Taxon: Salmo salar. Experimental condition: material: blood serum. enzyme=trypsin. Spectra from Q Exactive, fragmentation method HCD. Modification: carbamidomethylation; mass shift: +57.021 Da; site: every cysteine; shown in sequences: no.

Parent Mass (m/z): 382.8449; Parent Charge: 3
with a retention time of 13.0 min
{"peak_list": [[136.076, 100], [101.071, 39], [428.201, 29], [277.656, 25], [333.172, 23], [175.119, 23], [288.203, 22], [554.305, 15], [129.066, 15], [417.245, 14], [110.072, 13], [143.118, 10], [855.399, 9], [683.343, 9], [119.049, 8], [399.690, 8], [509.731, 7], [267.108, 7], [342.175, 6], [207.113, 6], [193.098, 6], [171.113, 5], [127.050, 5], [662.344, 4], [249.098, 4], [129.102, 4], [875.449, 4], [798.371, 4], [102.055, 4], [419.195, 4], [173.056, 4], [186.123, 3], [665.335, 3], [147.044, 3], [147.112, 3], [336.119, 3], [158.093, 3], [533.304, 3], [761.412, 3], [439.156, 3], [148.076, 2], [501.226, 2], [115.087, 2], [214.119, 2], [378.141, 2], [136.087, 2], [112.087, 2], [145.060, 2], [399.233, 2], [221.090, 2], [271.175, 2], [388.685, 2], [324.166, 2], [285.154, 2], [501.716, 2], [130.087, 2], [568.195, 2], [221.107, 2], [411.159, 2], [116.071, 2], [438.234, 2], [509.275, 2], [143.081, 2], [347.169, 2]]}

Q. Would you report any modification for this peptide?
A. No, none.

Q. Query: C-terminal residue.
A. Arginine (R)

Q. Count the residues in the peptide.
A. The peptide has 10 residues.

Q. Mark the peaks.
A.
- y1, 175.12
- y2, 288.20
- y3, 417.25
- y4, 554.31
- y4²⁺, 277.66
- y5, 683.34
- y5²⁺, 342.18
- y6, 798.37
- y6²⁺, 399.69
- y7, 855.40
- y7²⁺, 428.20
- y8²⁺, 509.73
- b2, 129.07
- y1-NH3, 158.09
- y2-NH3, 271.18
- y3-H2O, 399.23
- y5-H2O, 665.34
- y5-H2O²⁺, 333.17
- y7-H2O²⁺, 419.20
- a2, 101.07
- int GD-CO, 145.06
- int GD, 173.06
- int YG-CO, 193.10
- int YG, 221.09
- int EH-H2O, 249.10
- int EH, 267.11
- int YGD, 336.12
- int GDEH, 439.16
- imm. E, 102.06
- imm. H, 110.07
- imm. R-NH3, 112.09
- imm. Y, 136.08

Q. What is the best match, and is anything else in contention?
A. GAYGDEHELR 99%

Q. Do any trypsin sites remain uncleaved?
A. No site was missed.

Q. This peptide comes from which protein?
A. Apolipoprotein B-100 (apoba, A0A1S3SQ44), residues 1790 to 1799.

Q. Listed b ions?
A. b2.